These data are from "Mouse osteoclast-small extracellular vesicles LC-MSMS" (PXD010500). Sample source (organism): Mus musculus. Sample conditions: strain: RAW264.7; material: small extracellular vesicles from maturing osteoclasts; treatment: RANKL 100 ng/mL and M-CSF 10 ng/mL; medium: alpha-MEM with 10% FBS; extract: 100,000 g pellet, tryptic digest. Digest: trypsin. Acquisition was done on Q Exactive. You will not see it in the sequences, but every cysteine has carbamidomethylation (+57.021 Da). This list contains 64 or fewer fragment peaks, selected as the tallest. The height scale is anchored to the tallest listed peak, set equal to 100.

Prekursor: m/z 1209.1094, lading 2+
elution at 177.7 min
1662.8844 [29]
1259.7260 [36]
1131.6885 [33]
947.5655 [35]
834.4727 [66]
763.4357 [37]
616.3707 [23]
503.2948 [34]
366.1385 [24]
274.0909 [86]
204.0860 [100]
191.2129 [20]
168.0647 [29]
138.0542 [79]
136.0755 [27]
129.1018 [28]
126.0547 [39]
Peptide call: TM(ox)ADSSYASEVQAILAFLSLQR, 0.90
PTMs: oxidation on M2; Molecular formula: C105H169N27O36S; Cleavages seen: 7 of 21; Measured neutral mass: 2416.204 Da; Residues the ladder does not order: T1-V11, A13-I14, S19-R22
Fragment assignments: [(136.08, "imm. Y"), (503.29, "y(4)"), (616.37, "y(5)"), (763.44, "y(6)"), (834.47, "y(7)"), (947.57, "y(8)"), (1131.69, "y(10)"), (1259.73, "y(11)")]